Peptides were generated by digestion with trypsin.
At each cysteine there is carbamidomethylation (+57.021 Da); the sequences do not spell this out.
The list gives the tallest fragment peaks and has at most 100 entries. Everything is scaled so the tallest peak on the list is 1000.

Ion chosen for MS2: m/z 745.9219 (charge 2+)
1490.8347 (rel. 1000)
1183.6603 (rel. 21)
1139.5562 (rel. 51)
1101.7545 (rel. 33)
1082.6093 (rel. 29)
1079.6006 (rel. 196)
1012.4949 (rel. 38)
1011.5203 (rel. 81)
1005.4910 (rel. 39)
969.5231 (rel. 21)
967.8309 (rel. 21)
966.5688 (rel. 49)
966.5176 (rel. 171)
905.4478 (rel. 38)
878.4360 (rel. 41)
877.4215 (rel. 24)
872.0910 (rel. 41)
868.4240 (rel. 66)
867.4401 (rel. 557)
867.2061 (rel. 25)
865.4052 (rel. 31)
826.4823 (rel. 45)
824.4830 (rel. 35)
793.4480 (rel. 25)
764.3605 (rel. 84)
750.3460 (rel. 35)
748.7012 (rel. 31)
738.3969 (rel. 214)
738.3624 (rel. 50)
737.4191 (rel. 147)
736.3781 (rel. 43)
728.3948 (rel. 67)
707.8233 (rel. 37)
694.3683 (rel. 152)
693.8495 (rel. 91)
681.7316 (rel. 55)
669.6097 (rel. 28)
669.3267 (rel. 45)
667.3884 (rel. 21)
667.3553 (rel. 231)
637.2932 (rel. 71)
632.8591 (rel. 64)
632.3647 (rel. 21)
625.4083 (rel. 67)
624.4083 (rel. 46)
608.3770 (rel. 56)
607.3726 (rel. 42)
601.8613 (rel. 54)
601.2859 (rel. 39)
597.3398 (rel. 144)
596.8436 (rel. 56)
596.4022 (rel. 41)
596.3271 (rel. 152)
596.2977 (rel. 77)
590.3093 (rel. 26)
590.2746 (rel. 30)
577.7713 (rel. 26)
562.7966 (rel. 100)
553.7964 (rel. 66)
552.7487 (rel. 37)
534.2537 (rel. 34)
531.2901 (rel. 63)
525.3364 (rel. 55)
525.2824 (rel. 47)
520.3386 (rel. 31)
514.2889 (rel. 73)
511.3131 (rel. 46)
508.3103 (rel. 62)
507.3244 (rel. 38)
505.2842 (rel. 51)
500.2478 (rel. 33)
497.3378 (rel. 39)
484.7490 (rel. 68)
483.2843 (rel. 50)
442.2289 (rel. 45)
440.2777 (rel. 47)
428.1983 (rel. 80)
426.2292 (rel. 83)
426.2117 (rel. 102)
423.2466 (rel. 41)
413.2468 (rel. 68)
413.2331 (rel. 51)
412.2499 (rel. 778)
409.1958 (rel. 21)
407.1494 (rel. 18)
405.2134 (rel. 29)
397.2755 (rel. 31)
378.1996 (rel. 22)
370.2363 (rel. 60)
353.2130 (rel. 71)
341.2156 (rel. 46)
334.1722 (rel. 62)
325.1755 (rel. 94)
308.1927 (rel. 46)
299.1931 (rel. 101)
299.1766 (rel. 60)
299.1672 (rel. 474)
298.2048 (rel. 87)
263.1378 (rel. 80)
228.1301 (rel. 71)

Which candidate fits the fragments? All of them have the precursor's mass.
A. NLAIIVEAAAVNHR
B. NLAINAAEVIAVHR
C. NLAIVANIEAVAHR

Selected: A, NLAIIVEAAAVNHR.

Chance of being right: 99%
Marked peaks: 426.23 -> y3, 525.28 -> y4, 596.33 -> y5, 667.36 -> y6, 738.40 -> y7, 867.44 -> y8, 966.52 -> y9, 1079.60 -> y10, 596.84 -> y11^2, 632.36 -> y12^2, 228.13 -> b2, 299.17 -> b3, 412.25 -> b4, 525.34 -> b5, 624.41 -> b6, 824.48 -> b8, 966.57 -> b10, 409.20 -> y3-NH3, 531.29 -> y10-H2O^2, 507.32 -> b5-H2O, 508.31 -> b5-NH3, 607.37 -> b6-NH3, 737.42 -> p-NH3^2, 1490.83 -> p